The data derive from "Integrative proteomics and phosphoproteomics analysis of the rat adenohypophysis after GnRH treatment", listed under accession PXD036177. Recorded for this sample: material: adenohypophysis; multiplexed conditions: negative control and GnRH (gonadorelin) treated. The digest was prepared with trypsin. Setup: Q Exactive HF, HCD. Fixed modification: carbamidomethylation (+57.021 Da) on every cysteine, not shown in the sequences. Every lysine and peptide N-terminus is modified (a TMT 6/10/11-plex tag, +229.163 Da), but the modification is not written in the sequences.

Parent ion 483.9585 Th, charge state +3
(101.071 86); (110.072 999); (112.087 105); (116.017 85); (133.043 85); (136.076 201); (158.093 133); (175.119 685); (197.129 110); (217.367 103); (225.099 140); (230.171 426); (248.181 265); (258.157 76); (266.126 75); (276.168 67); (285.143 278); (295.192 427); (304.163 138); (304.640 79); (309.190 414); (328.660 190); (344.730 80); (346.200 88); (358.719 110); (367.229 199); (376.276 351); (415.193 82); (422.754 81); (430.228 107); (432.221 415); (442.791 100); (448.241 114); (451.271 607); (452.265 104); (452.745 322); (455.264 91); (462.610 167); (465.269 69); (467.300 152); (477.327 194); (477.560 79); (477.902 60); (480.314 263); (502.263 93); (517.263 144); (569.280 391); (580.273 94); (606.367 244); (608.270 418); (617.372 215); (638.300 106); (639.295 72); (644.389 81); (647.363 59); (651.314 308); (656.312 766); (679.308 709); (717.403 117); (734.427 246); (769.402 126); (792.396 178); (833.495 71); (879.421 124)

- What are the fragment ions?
  y1 +K at 376.276; y2 +T at 477.327; y3 +E at 606.367; y4 +Q at 734.427; y5 +V at 833.495; b1 +H at 367.229; b2 +L at 480.314; b3 +H at 617.372; b3++ at 309.190; b5++ +VQ at 422.754; y4-NH3 at 717.403; Q immonium at 101.071; H immonium at 110.072; whole tag at 230.171

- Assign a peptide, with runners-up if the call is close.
  HLHVQETK, 0.99

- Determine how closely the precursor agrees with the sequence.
  Error +2.2 ppm vs. calculated m/z 483.9575.